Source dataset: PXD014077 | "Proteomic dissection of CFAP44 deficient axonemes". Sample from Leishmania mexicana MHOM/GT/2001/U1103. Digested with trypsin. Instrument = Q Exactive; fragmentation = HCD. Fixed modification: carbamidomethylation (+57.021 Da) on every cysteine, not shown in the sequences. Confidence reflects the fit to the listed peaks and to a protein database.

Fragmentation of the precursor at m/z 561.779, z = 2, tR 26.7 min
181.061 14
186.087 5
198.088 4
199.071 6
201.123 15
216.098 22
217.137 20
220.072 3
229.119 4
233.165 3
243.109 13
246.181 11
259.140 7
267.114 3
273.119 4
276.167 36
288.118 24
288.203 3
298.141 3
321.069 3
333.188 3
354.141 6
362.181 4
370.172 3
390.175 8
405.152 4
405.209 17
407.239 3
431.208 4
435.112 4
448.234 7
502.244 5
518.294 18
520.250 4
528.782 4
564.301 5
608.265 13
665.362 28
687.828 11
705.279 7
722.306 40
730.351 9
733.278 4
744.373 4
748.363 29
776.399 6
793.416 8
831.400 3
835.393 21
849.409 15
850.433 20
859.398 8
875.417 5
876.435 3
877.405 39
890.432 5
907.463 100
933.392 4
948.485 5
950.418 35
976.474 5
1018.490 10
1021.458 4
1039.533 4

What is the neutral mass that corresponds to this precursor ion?
The expression (m/z − 1.00728) × 2 evaluates to 1121.543 Da.

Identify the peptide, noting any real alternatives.
SQGGQFIETR
Confidence: near certain

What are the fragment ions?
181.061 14 unassigned
186.087 5 unassigned
198.088 4 b2-H2O
199.071 6 b2-NH3
201.123 15 unassigned
216.098 22 b2
217.137 20 unassigned
220.072 3 unassigned
229.119 4 unassigned
233.165 3 unassigned
243.109 13 int QGG
246.181 11 unassigned
259.140 7 y2-NH3
267.114 3 unassigned
273.119 4 b3
276.167 36 y2
288.118 24 unassigned
288.203 3 unassigned
298.141 3 unassigned
321.069 3 unassigned
333.188 3 y5^2
354.141 6 unassigned
362.181 4 unassigned
370.172 3 unassigned
390.175 8 int GGQF
405.152 4 unassigned
405.209 17 y3
407.239 3 unassigned
431.208 4 unassigned
435.112 4 unassigned
448.234 7 unassigned
502.244 5 unassigned
518.294 18 y4
520.250 4 unassigned
528.782 4 unassigned
564.301 5 unassigned
608.265 13 unassigned
665.362 28 y5
687.828 11 unassigned
705.279 7 unassigned
722.306 40 unassigned
730.351 9 unassigned
733.278 4 unassigned
744.373 4 unassigned
748.363 29 unassigned
776.399 6 y6-NH3
793.416 8 y6
831.400 3 unassigned
835.393 21 unassigned
849.409 15 unassigned
850.433 20 unassigned
859.398 8 unassigned
875.417 5 unassigned
876.435 3 unassigned
877.405 39 unassigned
890.432 5 y8-NH3
907.463 100 y8
933.392 4 unassigned
948.485 5 unassigned
950.418 35 unassigned
976.474 5 unassigned
1018.490 10 y9-NH3
1021.458 4 unassigned
1039.533 4 unassigned
Likely interfering peptide: TADINCCLR [z=2] - b3 (288.118), y2 (288.203), y3 (448.234), y4 (608.265), y5 (722.306), y6 (835.393), y7 (950.418), y8 (1021.458)